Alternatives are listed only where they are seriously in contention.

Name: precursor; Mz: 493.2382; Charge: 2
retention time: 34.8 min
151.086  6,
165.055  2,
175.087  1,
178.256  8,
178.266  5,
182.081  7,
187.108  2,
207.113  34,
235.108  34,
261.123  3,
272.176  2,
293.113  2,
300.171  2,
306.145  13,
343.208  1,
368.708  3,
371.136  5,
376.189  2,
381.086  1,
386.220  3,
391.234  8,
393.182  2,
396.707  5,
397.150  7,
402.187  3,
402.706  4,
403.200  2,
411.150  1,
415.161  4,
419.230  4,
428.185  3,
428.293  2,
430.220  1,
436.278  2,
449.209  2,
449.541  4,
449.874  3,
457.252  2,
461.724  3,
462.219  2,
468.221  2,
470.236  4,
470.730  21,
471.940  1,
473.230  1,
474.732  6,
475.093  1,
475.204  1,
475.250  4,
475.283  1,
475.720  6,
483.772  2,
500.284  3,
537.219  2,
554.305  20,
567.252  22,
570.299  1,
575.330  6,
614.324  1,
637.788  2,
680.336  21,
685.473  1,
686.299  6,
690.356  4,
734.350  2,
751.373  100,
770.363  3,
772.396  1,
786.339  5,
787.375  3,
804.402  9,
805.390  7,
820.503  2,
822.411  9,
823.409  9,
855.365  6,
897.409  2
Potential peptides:
1) YAAIRDNY, high
Modifications: none | Calculated mass: 984.4665 Da | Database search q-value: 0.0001 | Observed mass: 984.462 Da
Fragment matches: 751.37 -> y6 | 235.11 -> b2 | 207.11 -> a2 | 567.25 -> y4 | 680.34 -> y5 | 306.15 -> b3 | 823.41 -> y7+i | 804.40 -> b7 | 822.41 -> y7 | 391.23 -> a4 | 182.08 -> y1 | 805.39 -> y7-NH3 | 575.33 -> b5 | 419.23 -> b4 | 402.71 -> b7²⁺ | 690.36 -> b6 | 787.38 -> b7-NH3 | 376.19 -> y6²⁺ | 403.20 -> y7-NH3²⁺ | 734.35 -> y6-NH3 | 411.15 -> y3

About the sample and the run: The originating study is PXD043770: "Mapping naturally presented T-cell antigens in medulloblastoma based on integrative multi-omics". The sample was obtained from Homo sapiens. Digestion protocol: none (no protease). Note that the data were acquired on Orbitrap Fusion Lumos with CID fragmentation.